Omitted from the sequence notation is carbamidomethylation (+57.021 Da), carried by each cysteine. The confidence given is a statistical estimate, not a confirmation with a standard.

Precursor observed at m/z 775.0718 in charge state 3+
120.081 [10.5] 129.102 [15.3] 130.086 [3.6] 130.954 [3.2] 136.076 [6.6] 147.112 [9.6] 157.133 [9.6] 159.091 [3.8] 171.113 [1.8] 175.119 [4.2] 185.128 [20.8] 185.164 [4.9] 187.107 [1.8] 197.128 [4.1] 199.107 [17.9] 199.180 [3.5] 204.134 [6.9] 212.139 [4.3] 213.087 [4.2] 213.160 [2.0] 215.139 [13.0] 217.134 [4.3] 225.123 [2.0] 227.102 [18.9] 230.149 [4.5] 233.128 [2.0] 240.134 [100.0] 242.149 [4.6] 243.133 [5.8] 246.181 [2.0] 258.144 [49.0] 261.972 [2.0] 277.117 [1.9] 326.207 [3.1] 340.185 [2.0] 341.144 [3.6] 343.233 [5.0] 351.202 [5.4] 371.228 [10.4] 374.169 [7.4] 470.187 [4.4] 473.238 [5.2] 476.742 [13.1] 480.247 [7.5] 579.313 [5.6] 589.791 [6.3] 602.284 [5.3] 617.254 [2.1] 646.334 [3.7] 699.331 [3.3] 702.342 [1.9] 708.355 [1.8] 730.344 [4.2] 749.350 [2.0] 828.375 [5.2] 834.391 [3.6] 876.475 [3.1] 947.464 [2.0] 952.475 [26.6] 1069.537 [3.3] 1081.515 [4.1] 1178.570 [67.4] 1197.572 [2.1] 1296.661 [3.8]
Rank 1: IVYLEYNGEGTPDETLLLVGK
Match confidence: high, 90%
Calculated monoisotopic mass: 2322.1995 Da
Precursor error: -2.5 ppm
Explained intensity: 14%
Bonds covered: 5 of 20
From protein: Cytosol aminopeptidase domain-containing protein (TRIADDRAFT_64124, B3S3I0)
Residues whose order the peaks leave open: I1-V2, Y3-G8, G10-V19
Peak annotations: 129.10 y1-H2O; 130.09 y1-NH3; 136.08 imm Y; 147.11 y1; 185.16 a2; 187.11 y2-NH3; 204.13 y2; 213.16 b2; 952.48 b8; 1081.52 b9
Likely co-fragmented peptide: GSILPEPFEVEFGK, 2+, precursor 774.90. Ions: 258.14 b3; 351.20 y3; 371.23 b4; 480.25 y4; 579.31 y5; 708.36 y6; 1178.57 y10

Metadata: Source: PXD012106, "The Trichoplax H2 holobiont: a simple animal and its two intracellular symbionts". Sample source (organism): Trichoplax sp. H2. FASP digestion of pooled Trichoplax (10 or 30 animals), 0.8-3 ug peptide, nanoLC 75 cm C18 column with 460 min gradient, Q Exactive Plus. Experimental condition: material: whole animals. Cleaved with trypsin. Fragmentation was done with HCD.